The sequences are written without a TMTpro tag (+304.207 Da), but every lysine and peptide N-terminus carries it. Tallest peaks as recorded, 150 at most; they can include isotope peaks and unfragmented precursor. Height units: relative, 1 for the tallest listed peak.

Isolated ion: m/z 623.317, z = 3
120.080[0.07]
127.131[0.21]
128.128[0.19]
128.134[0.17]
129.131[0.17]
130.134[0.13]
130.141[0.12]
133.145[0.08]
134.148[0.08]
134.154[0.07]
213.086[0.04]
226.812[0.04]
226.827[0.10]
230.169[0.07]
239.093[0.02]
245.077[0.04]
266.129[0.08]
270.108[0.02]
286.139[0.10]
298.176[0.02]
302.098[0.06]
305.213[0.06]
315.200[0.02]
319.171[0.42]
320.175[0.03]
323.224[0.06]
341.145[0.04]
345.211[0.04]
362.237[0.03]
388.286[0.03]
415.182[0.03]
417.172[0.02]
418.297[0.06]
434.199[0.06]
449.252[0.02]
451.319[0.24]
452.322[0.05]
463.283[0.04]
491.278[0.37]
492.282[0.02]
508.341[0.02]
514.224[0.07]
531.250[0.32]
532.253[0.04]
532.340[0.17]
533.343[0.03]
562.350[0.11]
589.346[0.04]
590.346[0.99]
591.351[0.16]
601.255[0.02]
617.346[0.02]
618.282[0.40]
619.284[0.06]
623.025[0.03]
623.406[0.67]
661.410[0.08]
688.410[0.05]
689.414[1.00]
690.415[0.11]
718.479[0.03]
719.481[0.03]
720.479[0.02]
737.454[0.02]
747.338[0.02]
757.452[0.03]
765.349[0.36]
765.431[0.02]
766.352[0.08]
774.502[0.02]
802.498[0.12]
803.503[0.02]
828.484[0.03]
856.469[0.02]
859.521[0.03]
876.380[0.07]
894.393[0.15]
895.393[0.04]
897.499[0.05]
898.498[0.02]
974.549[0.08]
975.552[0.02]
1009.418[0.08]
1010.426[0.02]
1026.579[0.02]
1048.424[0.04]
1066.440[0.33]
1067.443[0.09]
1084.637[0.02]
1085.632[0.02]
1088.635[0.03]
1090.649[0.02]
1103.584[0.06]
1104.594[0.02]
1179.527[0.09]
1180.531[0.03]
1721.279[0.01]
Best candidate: GEVVLGDEFSPDGSR
Confidence: 0.99
Modifications: only the fixed ones | Monoisotopic mass: 1866.9284 Da | Backbone bonds with an ion: 12 of 14 | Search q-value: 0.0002
Marked peaks: imm F 120.080; tag reporter 127.131; tag reporter 128.128; tag reporter 128.134; tag reporter 129.131; tag reporter 130.134; tag reporter 130.141; tag reporter 133.145; tag reporter 134.148; tag reporter 134.154; internal PD 213.086; internal DE 245.077; y5^2 266.129; internal PDG 270.108; internal LGD 286.139; internal GDE 302.098; intact tag 305.213; y3 319.171; y3+i 320.175; b1 362.237; internal LGDE 415.182; y4-NH3 417.172; y4 434.199; a2 463.283; b2 491.278; b2+i 492.282; y5-NH3 514.224; y5 531.250; y5+i 532.253; a3 562.350; b3 590.346; b3+i 591.351; y6-NH3 601.255; y6 618.282; y6+i 619.284; b4 689.414; b4+i 690.415; y7-H2O 747.338; y7 765.349; y7+i 766.352; a5 774.502; b5 802.498; b5+i 803.503; b6 859.521; y8-H2O 876.380; y8 894.393; y8+i 895.393; b7 974.549; b7+i 975.552; y9 1009.418; y9+i 1010.426; y10-H2O 1048.424; y10 1066.440; y10+i 1067.443; b8 1103.584; b8+i 1104.594; y11 1179.527; y11+i 1180.531

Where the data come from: enzyme=trypsin. Spectra from Orbitrap Fusion Lumos.